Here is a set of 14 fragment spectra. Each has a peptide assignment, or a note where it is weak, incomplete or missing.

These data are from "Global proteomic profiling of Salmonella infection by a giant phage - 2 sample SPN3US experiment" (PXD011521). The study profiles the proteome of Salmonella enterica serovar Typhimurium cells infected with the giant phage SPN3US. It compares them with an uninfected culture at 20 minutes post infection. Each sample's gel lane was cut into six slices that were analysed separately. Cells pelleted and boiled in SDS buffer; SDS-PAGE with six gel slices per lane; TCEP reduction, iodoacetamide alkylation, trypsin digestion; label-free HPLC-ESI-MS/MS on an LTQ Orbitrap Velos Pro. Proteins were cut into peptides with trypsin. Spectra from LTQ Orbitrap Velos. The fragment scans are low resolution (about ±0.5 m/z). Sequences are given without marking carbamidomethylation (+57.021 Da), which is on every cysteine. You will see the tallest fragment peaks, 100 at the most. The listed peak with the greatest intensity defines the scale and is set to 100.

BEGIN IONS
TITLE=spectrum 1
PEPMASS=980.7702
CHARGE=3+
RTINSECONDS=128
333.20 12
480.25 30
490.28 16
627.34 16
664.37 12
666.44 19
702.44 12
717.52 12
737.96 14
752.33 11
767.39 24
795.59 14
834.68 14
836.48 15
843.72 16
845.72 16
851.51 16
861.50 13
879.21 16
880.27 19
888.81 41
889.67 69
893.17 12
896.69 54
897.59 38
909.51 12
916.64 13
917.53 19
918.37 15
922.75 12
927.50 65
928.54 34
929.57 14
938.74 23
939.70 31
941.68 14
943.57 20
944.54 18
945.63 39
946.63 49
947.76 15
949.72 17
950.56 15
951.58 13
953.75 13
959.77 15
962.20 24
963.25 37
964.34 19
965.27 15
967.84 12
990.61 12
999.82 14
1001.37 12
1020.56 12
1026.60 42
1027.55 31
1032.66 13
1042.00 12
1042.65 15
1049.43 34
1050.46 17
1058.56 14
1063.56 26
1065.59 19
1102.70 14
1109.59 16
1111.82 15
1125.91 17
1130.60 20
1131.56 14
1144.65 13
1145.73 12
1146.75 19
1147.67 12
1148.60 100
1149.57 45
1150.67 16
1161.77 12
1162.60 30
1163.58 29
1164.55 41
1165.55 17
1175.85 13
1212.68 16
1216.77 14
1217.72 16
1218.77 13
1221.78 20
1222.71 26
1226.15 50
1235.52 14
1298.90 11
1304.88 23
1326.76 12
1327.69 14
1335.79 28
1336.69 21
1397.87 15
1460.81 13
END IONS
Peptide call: not identified
Observed mass: 2939.289 Da

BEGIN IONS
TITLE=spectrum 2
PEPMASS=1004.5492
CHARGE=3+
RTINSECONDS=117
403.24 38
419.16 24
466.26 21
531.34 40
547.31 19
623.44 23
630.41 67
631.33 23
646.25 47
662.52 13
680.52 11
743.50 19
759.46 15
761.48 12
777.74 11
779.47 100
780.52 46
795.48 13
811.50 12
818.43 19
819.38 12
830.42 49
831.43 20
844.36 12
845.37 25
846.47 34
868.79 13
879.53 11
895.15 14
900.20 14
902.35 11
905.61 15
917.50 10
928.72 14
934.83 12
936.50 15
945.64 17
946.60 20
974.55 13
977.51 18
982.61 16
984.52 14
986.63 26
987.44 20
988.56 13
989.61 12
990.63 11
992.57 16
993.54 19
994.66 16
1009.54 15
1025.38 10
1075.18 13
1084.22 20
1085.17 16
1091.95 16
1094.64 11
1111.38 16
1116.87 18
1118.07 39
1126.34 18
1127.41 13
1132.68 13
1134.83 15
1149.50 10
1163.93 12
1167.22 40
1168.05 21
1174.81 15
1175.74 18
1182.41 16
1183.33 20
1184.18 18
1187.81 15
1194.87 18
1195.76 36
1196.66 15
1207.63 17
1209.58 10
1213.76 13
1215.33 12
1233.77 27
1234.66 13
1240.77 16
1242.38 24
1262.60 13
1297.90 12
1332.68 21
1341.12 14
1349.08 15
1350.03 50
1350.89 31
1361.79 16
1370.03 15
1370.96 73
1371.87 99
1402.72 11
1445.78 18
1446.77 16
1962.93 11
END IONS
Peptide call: TLVPVLGVPVQSAALSGLDSLYSIVQMPR as its M+1 isotope
Match probability: 70%
Could also be: another sequence or form (prob. 30%)
Observed mass: 3010.626 Da (M+1 peak)
Fragment assignments: 403.24 y3, 531.34 y4, 623.44 b6, 630.41 y5, 631.33 y5 M+1, 662.52 b7-H2O, 680.52 b7, 743.50 y6, 761.48 b8-H2O, 779.47 b8, 780.52 b8 M+1, 795.48 b17++, 830.42 y7, 831.43 y7 M+1, 993.54 y8, 1009.54 b21++ or y19-H2O++, 1116.87 y21++, 1134.83 b23++, 1175.74 y10-H2O, 1182.41 b24-H2O++, 1194.87 y23++, 1240.77 b25++, 1332.68 b14, 1445.78 b15, 1446.77 b15 M+1

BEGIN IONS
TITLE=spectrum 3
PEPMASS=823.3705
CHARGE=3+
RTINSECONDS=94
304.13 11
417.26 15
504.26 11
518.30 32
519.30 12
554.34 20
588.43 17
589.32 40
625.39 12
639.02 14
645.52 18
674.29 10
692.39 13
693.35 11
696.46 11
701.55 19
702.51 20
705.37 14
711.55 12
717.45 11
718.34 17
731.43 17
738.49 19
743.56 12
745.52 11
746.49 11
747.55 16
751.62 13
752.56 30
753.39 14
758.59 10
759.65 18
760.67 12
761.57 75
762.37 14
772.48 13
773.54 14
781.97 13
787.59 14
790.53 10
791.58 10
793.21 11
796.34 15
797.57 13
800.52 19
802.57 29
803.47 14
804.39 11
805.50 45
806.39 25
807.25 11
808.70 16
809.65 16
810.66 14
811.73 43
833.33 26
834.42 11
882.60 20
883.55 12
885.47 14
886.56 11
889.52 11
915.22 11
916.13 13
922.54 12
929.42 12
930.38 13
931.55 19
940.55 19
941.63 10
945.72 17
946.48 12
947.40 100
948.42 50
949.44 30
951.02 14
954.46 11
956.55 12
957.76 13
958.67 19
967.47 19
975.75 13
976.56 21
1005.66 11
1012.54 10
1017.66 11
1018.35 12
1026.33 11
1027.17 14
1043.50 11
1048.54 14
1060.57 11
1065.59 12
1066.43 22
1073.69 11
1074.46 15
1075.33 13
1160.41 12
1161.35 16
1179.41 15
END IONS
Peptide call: ELAGW(+3.99)MCDVLDNINDEATIER
Match probability: 80%
Could also be: another sequence or form (prob. 20%)
Observed mass: 2467.090 Da
Fragment assignments: 304.13 y2, 417.26 y3, 518.30 y4, 519.30 y4 M+1, 589.32 y5, 645.52 y11++, 674.29 b6-H2O, 692.39 b6, 718.34 y6, 751.62 y13++, 752.56 b13-H2O++, 761.57 b13++, 833.33 y7, 834.42 y7 M+1, 929.42 y8-H2O, 930.38 y8-NH3, 940.55 b16++, 947.40 y8, 948.42 y8 M+1, 954.46 y16++, 1043.50 y9-NH3, 1060.57 y9, 1066.43 b9

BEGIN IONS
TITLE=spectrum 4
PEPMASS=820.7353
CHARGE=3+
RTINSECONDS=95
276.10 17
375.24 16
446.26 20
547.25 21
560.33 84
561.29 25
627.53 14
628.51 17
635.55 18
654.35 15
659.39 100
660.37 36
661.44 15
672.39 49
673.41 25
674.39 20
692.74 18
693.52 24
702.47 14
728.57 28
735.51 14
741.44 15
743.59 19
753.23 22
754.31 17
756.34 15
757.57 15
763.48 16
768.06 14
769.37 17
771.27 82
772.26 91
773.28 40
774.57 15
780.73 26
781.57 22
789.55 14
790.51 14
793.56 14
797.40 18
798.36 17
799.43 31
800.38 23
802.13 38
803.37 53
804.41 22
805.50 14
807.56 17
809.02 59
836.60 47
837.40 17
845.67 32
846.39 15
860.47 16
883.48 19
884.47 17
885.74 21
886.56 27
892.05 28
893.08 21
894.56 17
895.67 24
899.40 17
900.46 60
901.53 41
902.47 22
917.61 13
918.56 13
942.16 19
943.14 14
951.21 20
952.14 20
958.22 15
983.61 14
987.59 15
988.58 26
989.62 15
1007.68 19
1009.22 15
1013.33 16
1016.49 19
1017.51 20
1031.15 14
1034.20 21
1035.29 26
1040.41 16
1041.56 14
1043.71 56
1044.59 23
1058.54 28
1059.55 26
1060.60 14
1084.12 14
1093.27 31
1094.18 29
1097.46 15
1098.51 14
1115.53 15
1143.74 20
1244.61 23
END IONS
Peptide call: VDTGSVLVESAGETMN(-17.03)NIVDAVTR
Match probability: 35%
Could also be: VDTGSVLVESAGETMNN(-17.03)IVDAVTR (prob. 35%); another sequence or form (prob. 30%)
The fragments leave the site open.
Observed mass: 2459.184 Da
Fragment assignments (best match): 276.10 y2, 375.24 y3, 446.26 y4, 561.29 y5, 654.35 b7-H2O, 660.37 y6, 661.44 y6 M+1, 672.39 b7, 771.27 b8, 845.67 y16++, 900.46 b9, 901.53 b9 M+1, 987.59 b10, 1043.71 b21++, 1058.54 b11, 1093.27 b22++, 1115.53 y10 or b12, 1143.74 b23++, 1244.61 b13

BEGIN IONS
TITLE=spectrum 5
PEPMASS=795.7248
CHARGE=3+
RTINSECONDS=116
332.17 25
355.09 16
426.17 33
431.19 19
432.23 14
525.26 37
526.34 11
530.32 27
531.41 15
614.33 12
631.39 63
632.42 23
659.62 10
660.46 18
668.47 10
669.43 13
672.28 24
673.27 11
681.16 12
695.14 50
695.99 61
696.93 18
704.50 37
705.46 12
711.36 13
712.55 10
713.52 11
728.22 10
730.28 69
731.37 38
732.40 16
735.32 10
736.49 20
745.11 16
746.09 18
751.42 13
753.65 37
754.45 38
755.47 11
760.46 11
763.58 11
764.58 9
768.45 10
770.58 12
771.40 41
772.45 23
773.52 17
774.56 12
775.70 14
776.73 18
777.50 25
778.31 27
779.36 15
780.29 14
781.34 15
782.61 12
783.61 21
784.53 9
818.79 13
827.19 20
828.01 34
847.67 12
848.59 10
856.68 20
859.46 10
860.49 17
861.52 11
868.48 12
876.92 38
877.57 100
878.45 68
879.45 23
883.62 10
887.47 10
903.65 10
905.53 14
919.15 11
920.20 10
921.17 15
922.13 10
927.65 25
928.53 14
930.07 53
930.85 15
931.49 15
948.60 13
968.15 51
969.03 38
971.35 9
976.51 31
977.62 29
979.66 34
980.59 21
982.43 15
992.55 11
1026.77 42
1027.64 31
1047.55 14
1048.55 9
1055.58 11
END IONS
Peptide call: QATAAVMVSM(+15.99)DDTAVFVTVVGQK as its M+1 isotope
Match probability: 70%
Could also be: Q(+0.98)ATAAVMVSM(+15.99)DDTAVFVTVVGQK (prob. 15%); another sequence or form (prob. 15%)
Observed mass: 2384.153 Da (M+1 peak)
Fragment assignments (best match): 332.17 y3, 431.19 y4, 530.32 y5, 631.39 y6, 669.43 b13++, 695.99 b14-H2O++, 730.28 y7, 731.37 y7 M+1, 754.45 b15++, 763.58 y14++, 828.01 b16++, 856.68 y16++, 859.46 b9, 877.57 y8 or b17++, 976.51 y9, 1047.55 y10, 1048.55 y10 M+1, 1055.58 b21++

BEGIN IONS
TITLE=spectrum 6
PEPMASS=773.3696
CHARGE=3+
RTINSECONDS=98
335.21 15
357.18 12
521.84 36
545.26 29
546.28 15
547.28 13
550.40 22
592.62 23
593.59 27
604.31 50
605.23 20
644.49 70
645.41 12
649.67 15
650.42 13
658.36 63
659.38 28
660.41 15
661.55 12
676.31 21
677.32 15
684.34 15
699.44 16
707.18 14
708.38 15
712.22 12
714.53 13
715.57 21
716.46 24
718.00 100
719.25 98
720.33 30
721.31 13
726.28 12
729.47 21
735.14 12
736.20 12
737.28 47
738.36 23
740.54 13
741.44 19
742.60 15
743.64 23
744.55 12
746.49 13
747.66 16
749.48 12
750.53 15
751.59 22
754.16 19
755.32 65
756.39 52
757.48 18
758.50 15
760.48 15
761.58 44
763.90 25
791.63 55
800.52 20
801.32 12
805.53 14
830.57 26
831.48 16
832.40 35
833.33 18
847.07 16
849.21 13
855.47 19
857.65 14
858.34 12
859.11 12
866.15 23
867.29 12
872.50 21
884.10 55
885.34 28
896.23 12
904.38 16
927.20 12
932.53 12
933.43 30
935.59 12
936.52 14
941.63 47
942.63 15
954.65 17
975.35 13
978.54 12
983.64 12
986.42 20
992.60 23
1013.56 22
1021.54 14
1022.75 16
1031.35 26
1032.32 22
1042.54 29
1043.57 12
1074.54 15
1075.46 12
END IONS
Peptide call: GDTYN(+0.98)GQFFTSGPLIDGVLGMK
Match probability: 90%
Could also be: n/a
Modifications: deamidation on N5
Observed mass: 2317.087 Da
Fragment assignments: 335.21 y3, 521.84 y10++, 547.28 y5, 550.40 y11++, 604.31 y6, 605.23 y6 M+1, 644.49 y13++, 718.00 y14++, 719.25 y7, 720.33 y7 M+1, 737.28 b7, 738.36 b7 M+1, 791.63 y15++, 800.52 b15++, 832.40 y8, 833.33 y8 M+1, 855.47 y16++, 884.10 y17++, 941.63 y18++, 992.60 b19++, 1031.35 b9, 1042.54 y10, 1043.57 y10 M+1

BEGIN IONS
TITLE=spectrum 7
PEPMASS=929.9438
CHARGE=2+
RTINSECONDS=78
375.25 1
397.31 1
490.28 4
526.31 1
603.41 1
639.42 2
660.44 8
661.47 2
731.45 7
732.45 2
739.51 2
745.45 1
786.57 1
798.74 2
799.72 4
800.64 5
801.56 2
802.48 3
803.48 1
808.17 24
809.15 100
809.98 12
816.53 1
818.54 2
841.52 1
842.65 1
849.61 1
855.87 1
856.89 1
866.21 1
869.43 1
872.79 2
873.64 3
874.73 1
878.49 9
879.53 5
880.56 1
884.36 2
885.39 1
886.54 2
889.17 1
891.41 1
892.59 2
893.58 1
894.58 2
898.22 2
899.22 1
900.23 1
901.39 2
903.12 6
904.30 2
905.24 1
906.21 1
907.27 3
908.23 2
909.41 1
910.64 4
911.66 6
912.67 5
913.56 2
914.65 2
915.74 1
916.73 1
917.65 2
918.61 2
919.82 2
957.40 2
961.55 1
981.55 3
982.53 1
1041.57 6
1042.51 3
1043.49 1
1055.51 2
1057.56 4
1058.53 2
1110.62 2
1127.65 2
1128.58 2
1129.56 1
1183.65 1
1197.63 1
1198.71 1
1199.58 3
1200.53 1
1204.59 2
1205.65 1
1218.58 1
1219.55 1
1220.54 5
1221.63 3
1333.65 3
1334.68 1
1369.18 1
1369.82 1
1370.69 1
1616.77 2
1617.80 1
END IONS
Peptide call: unknown
Observed mass: 1857.873 Da

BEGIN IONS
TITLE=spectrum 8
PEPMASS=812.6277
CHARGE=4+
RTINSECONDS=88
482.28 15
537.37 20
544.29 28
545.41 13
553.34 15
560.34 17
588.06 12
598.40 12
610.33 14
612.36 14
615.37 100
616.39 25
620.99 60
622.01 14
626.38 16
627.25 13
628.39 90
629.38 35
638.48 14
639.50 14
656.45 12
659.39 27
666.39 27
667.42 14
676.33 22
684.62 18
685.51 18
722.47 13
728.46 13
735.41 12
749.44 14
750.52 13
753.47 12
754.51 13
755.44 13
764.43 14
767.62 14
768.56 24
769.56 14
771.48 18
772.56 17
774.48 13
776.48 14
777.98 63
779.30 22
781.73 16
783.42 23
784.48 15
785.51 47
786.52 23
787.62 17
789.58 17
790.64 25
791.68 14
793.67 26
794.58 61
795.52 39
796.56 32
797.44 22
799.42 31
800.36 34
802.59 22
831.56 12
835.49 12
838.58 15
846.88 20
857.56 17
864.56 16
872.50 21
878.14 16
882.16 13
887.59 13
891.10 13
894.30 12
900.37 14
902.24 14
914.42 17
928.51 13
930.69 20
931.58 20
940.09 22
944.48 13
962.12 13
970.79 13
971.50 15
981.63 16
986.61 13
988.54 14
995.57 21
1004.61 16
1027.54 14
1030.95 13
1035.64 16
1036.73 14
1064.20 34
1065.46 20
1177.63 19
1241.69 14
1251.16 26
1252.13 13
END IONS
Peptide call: LAYDNVSDWLENNGTWQPDNEGIAQQIR as its M+1 isotope
Match probability: 45%
Could also be: LAYDNVSDWLENN(+0.98)GTWQPDNEGIAQQIR (prob. 20%); LAYDNVSDWLENNGTWQ(+0.98)PDNEGIAQQIR (prob. 10%); LAYDNVSDWLENNGTWQPDN(+0.98)EGIAQQIR (prob. 10%); another sequence or form (prob. 15%)
Observed mass: 3246.482 Da (M+1 peak)
Fragment assignments (best match): 544.29 y4, 545.41 y4 M+1, 615.37 y5, 616.39 y5 M+1, 620.99 y11++, 676.33 b6, 728.46 y6, 777.98 y13++, 785.51 y7, 786.52 y7 M+1, 846.88 b15++, 914.42 y8 or y16++, 940.09 b16++, 1035.64 y18++, 1177.63 b10

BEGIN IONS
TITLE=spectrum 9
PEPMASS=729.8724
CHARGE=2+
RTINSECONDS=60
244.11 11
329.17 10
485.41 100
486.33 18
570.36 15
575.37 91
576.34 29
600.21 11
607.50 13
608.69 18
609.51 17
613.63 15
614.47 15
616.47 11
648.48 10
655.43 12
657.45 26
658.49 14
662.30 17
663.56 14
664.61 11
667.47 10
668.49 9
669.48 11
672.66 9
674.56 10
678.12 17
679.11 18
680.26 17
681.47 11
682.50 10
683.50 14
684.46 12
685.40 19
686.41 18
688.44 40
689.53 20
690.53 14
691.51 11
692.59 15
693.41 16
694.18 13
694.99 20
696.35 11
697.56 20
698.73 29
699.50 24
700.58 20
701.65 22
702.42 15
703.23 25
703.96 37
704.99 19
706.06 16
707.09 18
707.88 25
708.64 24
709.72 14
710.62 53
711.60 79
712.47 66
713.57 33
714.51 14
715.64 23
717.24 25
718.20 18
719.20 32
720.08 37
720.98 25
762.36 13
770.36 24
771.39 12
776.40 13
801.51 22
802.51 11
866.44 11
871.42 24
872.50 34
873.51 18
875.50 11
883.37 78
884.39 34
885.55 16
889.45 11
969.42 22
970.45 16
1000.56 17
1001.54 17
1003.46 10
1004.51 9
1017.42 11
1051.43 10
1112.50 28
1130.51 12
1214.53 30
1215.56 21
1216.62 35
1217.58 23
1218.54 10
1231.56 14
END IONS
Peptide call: GGDVEQ(+0.98)ALLPAYPK
Match probability: 90%
Could also be: n/a
Modifications: deamidation on Q6
Observed mass: 1457.730 Da
Fragment assignments: 244.11 y2, 329.17 b4, 575.37 y5, 576.34 y5 M+1, 688.44 y6, 689.53 y6 M+1, 801.51 y7, 802.51 y7 M+1, 866.44 b9-H2O, 872.50 y8, 873.51 y8 M+1, 1001.54 y9, 1130.51 y10

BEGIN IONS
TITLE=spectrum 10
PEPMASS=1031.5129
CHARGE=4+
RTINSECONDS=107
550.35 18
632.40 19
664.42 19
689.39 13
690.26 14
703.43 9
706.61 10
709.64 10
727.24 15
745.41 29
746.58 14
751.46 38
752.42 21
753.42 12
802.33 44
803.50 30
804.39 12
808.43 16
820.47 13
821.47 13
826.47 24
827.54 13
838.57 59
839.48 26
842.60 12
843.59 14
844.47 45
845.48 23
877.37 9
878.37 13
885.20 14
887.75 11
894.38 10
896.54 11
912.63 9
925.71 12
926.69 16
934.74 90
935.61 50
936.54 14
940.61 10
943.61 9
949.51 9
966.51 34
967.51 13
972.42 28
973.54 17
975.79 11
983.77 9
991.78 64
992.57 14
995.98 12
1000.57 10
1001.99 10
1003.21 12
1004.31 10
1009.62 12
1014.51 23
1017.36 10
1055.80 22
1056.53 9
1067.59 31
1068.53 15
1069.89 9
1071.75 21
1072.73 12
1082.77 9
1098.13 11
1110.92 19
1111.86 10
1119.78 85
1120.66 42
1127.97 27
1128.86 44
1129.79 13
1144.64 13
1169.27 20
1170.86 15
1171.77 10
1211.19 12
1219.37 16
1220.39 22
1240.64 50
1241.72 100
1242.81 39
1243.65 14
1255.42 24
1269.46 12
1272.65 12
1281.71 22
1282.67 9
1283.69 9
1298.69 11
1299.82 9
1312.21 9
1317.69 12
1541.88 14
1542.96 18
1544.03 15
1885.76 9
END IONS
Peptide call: SSVTEGALVQN(+0.98)GQASALATVQQLDPIYVDVTQSSNDFLR
Match probability: 70%
Could also be: SSVTEGALVQ(+0.98)NGQASALATVQQLDPIYVDVTQSSNDFLR (prob. 10%); SSVTEGALVQNGQ(+0.98)ASALATVQQLDPIYVDVTQSSNDFLR (prob. 10%)
The fragments leave the site open.
Observed mass: 4122.022 Da
Fragment assignments (best match): 550.35 y4, 632.40 b7, 664.42 y5, 745.41 b8, 746.58 b8 M+1, 751.46 y6, 752.42 y6 M+1, 820.47 y7-H2O, 826.47 b9-H2O, 827.54 b9-H2O M+1, 838.57 y7, 839.48 y7 M+1, 844.47 b9, 845.48 b9 M+1, 934.74 b20-H2O++, 943.61 b20++, 949.51 y8-NH3, 966.51 y8, 967.51 y8 M+1, 991.78 y17++, 1055.80 y18++, 1067.59 y9, 1068.53 y9 M+1, 1071.75 b22++, 1119.78 y19++, 1144.64 b12, 1169.27 y20++, 1255.42 y22++, 1272.65 b13, 1281.71 y11 or b26-H2O++

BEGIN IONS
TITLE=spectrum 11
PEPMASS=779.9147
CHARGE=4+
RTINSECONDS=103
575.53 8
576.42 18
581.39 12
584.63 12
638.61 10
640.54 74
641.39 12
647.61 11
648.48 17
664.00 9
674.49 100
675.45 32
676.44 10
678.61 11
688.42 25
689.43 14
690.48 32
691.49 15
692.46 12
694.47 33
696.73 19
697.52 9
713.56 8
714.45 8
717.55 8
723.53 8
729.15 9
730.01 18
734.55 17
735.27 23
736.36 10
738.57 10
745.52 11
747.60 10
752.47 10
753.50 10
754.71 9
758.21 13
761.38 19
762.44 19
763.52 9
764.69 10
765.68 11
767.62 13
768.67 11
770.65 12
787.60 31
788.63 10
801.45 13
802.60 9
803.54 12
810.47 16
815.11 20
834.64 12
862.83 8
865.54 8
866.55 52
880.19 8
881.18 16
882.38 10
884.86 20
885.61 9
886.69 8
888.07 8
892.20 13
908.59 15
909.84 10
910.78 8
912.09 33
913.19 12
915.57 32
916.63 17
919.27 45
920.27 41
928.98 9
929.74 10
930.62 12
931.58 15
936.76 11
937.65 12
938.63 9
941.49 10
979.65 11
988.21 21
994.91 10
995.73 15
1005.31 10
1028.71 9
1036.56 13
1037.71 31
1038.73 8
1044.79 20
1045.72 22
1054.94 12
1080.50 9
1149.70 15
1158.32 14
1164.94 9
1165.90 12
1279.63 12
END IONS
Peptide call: VITDVHEASQAQPVAEVVDVIQLPAFLAR as its M+1 isotope
Match probability: 60%
Could also be: VITDVHEASQAQPVAEVVDVIQ(+0.98)LPAFLAR (prob. 15%); VITDVHEASQAQ(+0.98)PVAEVVDVIQLPAFLAR (prob. 5%); another sequence or form (prob. 20%)
Observed mass: 3115.630 Da (M+1 peak)
Fragment assignments (best match): 640.54 b12++, 674.49 y6, 675.45 y6 M+1, 738.57 b14++, 787.60 y7, 788.63 y7 M+1, 865.54 b8, 888.07 b17++, 915.57 y8, 916.63 y8 M+1, 919.27 y17++, 937.65 b18++, 1028.71 y9, 1044.79 b20++, 1080.50 b10, 1279.63 b12

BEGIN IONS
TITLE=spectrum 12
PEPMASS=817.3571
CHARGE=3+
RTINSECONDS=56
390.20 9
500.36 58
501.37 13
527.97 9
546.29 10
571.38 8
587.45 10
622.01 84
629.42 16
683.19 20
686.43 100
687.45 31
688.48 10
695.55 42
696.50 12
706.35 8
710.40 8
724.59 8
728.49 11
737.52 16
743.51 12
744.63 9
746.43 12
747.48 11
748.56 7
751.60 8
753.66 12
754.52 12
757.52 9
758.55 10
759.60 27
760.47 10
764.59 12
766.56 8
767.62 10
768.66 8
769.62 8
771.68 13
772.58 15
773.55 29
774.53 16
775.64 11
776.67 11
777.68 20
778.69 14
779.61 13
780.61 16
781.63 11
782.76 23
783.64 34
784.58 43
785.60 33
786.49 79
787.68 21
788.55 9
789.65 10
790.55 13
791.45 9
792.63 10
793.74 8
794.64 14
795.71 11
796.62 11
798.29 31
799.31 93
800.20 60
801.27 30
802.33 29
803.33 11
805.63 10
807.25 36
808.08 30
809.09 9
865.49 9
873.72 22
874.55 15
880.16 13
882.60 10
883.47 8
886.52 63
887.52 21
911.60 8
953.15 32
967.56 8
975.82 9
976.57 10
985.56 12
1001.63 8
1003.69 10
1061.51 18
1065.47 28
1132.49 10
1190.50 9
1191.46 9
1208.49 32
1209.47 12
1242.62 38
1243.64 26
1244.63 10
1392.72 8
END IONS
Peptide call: SN(+0.98)QNTCINQM(+15.99)PCVSLGEPVER
Match probability: 35%
Could also be: SNQN(+0.98)TCINQM(+15.99)PCVSLGEPVER (prob. 30%); SNQ(+0.98)NTCINQM(+15.99)PCVSLGEPVER (prob. 25%)
The fragments leave the site open.
Observed mass: 2449.049 Da
Fragment assignments (best match): 500.36 y4, 501.37 y4 M+1, 546.29 b5, 622.01 y11++, 629.42 y5, 686.43 y6, 687.45 y6 M+1, 695.55 y12++, 706.35 b6, 759.60 y13++, 782.76 b13++, 799.31 y7, 800.20 y7 M+1, 886.52 y8, 887.52 y8 M+1, 911.60 b16++, 953.15 y16++, 985.56 y9, 1003.69 y17++, 1061.51 b9, 1190.50 b10-H2O, 1208.49 b10, 1209.47 b10 M+1, 1242.62 y11, 1243.64 y11 M+1

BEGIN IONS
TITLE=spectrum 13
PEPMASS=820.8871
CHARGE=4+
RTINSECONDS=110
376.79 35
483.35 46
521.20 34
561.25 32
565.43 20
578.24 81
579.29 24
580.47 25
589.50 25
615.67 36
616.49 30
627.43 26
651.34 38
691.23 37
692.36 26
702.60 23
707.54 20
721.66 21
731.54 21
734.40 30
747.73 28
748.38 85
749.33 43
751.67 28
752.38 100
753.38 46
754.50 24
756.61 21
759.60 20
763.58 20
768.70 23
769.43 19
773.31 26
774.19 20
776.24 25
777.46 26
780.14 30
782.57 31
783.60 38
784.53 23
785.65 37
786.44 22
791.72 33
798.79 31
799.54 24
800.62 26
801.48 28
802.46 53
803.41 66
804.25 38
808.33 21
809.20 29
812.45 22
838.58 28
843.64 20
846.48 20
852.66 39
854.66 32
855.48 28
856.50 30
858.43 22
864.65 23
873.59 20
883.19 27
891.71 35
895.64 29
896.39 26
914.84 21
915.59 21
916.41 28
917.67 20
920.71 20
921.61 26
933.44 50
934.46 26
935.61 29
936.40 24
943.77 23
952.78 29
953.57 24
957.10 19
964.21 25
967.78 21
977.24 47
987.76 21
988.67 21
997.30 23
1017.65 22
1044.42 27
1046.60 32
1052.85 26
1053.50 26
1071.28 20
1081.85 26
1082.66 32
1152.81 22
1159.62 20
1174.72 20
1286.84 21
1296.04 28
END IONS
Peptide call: (+26.02)-AAGEQPATPQVTAEDASASLAELLNAGLGGSDNE
Match probability: 40%
Could also be: another sequence or form (prob. 60%)
Observed mass: 3279.519 Da
Fragment assignments: 483.35 b5, 521.20 y5, 578.24 y6, 579.29 y6 M+1, 651.34 b7, 691.23 y7, 734.40 b8-H2O, 748.38 y8, 749.33 y8 M+1, 752.38 b8, 753.38 b8 M+1, 852.66 b18-H2O++, 916.41 y10-NH3, 933.44 y10, 934.46 y10 M+1, 997.30 b21++, 1046.60 y11, 1159.62 y12, 1174.72 b24++

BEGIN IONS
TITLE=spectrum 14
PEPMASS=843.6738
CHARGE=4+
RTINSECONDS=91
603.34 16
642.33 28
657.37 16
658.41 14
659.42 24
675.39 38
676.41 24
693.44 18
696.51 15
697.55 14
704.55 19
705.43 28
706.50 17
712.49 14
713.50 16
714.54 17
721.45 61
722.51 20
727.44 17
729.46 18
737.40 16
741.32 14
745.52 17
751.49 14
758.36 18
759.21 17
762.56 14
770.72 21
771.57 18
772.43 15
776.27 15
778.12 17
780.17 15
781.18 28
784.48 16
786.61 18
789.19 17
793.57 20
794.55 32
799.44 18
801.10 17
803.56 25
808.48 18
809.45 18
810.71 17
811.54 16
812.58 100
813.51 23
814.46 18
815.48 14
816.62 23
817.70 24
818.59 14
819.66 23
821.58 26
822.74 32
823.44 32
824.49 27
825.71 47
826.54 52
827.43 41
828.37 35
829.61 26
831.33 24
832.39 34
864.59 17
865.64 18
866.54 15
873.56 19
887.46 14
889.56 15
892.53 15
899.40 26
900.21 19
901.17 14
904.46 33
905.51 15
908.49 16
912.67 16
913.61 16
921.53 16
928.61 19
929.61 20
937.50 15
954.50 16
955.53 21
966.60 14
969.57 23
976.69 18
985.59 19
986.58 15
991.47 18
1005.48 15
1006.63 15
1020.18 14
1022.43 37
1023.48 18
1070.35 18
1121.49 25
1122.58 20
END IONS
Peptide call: FSLVEVTQ(+0.98)SPSLLLQGMVGSQM(+15.99)PIAVSHGEGR
Match probability: 10%
Could also be: FSLVEVTQSPSLLLQ(+0.98)GMVGSQM(+15.99)PIAVSHGEGR (prob. 10%); FSLVEVTQSPSLLLQGMVGSQM(+15.99)PIAVSHGEGR as its M+1 isotope (prob. 10%); FSLVEVTQSPSLLLQGMVGSQ(+0.98)M(+15.99)PIAVSHGEGR (prob. 5%); another sequence or form (prob. 65%)
Observed mass: 3370.666 Da
Fragment assignments (best match): 642.33 y6, 675.39 b6, 721.45 y14++, 741.32 y7, 812.58 y8, 813.51 y8 M+1, 823.44 y24+++, 1022.43 y10, 1023.48 y10 M+1